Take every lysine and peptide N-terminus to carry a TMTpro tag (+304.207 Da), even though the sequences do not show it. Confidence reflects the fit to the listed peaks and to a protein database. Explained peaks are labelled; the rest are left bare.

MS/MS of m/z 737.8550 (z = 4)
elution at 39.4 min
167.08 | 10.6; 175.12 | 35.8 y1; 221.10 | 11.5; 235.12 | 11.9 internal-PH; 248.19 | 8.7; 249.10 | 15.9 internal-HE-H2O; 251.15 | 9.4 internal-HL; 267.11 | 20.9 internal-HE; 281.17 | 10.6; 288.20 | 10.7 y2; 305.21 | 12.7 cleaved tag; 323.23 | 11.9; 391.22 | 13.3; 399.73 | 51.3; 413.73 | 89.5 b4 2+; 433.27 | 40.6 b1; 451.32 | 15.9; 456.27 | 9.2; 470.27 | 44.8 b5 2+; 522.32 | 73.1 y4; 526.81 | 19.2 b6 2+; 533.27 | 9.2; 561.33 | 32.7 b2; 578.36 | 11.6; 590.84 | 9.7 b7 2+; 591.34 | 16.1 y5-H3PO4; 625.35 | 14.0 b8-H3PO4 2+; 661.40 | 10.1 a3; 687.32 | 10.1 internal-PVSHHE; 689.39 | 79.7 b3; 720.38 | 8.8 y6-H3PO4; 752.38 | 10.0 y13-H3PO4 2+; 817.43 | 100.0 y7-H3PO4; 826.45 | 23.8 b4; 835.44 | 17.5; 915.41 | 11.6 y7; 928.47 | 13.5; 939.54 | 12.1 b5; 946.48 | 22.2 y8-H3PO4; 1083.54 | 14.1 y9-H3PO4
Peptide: QQQHLLQS[Phospho]PVSHHEPES[Phospho]PHLR (confidence 98%)
Mods: phosphorylation on S8 and phosphorylation on S17 | Monoisotopic mass: 2947.3816 Da | Bond coverage: 11 of 20 | Source protein: Brefeldin A-inhibited guanine nucleotide-exchange protein 1 (Arfgef1, G3X9K3) | Organism: Mus musculus

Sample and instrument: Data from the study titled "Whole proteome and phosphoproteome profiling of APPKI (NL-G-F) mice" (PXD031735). The biological material was derived from Mus musculus. Brain proteome and phosphoproteome of APP knock-in (NL-G-F) mice were profiled with TMT labelling and compared with wild type controls to understand molecular changes in amyloid pathology. The sample: material: brain. The protease here was trypsin. Run on Q Exactive HF, fragmented with HCD.